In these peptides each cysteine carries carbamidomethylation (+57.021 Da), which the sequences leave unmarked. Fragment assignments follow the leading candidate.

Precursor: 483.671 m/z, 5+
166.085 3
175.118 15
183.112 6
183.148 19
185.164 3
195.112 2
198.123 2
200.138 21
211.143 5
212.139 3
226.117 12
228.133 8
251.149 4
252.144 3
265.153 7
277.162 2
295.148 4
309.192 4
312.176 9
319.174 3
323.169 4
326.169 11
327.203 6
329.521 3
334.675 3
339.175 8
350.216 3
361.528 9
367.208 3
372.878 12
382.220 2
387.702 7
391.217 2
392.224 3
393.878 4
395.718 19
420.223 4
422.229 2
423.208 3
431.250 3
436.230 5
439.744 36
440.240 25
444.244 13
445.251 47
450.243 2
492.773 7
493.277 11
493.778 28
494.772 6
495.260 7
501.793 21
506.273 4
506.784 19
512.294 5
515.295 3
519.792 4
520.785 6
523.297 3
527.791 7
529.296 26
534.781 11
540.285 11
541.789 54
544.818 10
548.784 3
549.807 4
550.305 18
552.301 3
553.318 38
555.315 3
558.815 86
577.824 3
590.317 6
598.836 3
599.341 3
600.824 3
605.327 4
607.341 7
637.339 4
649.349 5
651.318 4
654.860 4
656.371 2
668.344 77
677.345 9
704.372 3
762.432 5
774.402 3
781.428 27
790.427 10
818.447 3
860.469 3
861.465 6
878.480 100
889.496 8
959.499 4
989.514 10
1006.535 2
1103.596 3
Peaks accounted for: 175.12 (y1) | 312.18 (y2) | 553.32 (y4) | 277.16 (y4^2) | 668.34 (y5) | 334.68 (y5^2) | 781.43 (y6) | 391.22 (y6^2) | 878.48 (y7) | 439.74 (y7^2) | 1006.54 (y8) | 1103.60 (y9) | 552.30 (y9^2) | 600.82 (y10^2) | 649.35 (y11^2) | 228.13 (b2) | 327.20 (b3) | 523.30 (b10^2) | 558.82 (b11^2) | 372.88 (b11^3) | 607.34 (b12^2) | 295.15 (y2-NH3) | 423.21 (y3-NH3) | 651.32 (y5-NH3) | 860.47 (y7-H2O) | 989.51 (y8-NH3) | 494.77 (y8-H2O^2) | 495.26 (y8-NH3^2) | 704.37 (y13-H2O^2) | 309.19 (b3-H2O) | 549.81 (b11-H2O^2) | 550.31 (b11-NH3^2) | 200.14 (a2) | 183.15 (internal-PL-CO) | 195.11 (internal-PP) | 198.12 (internal-PQ-CO) | 211.14 (internal-PL) | 226.12 (internal-PQ) | 251.15 (internal-LH) | 323.17 (internal-PPQ) | 326.17 (internal-PLD) | 350.22 (internal-VLH) | 382.22 (internal-ARPG) | 420.22 (internal-PPPQ) | 861.47 (y7-H2O+i)
Best candidate: NLVLHSARPGAPPPQPLDLQHR isolated at M+1
Confidence in the match: 90%
Also possible: none close
PTMs: none
Formula: C107H173N35O29
Residues the ladder does not order: N1-L2, L4-G10, L19-Q20

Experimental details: Sample: Homo sapiens. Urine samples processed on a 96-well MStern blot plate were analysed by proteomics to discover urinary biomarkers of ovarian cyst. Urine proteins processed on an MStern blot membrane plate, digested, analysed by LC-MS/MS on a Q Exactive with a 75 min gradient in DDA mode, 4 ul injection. The protein sample was treated with trypsin for digestion. Method used for fragmentation: HCD.